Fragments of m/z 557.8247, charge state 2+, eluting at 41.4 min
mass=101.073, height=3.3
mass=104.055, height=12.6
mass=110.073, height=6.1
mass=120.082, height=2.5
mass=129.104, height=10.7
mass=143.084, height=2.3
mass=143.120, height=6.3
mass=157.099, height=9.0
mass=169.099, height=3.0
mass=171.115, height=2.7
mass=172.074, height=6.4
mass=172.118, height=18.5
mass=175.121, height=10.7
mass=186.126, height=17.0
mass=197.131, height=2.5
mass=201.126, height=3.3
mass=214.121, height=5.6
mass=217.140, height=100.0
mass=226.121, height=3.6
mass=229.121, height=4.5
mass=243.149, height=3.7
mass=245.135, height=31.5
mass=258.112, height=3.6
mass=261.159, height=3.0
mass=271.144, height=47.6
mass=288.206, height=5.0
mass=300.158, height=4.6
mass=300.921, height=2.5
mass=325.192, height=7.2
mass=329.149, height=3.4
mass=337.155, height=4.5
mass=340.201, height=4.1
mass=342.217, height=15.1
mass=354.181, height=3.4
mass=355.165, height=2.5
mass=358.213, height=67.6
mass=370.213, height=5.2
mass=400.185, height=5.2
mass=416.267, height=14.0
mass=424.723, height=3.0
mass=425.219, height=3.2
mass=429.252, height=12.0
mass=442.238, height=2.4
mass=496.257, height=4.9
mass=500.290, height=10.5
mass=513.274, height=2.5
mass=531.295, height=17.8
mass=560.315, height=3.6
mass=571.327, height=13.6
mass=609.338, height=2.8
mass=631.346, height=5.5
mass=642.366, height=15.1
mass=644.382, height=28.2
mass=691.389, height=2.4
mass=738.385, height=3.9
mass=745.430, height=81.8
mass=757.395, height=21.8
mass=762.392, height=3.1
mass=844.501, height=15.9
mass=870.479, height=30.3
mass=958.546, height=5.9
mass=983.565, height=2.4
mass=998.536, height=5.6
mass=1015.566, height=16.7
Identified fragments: 175.12 (y1+), 288.21 (y2+), 416.27 (y3+), 531.30 (y4+), 644.38 (y5+), 745.43 (y6+), 844.50 (y7+), 958.55 (y8+), 1015.57 (y9+), 157.10 (b2+), 271.14 (b3+), 370.21 (b4+), 998.54 (y9-NH3+), 129.10 (a2+), 243.15 (a3+), 342.22 (a4+), 101.07 (Imm-Q)
Candidates, best first:
  VGNVTLDQIR: 0.99
Modified residues: none
Chemical formula: C47H83N15O16
Theoretical neutral mass: 1113.6142 Da
Share of listed intensity explained: 38%
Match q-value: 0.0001
Measured neutral mass: 1113.635 Da
Residues whose order the peaks leave open: none

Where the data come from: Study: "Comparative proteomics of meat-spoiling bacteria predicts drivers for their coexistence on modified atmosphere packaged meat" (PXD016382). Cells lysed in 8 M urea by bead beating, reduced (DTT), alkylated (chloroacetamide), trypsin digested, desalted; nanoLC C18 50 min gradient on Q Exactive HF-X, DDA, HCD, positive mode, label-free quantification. Sample details: material: bacterial cells; medium: meat simulation medium; time: exponential growth phase. Digestion was done with trypsin. Measured on Q Exactive HF-X (HCD).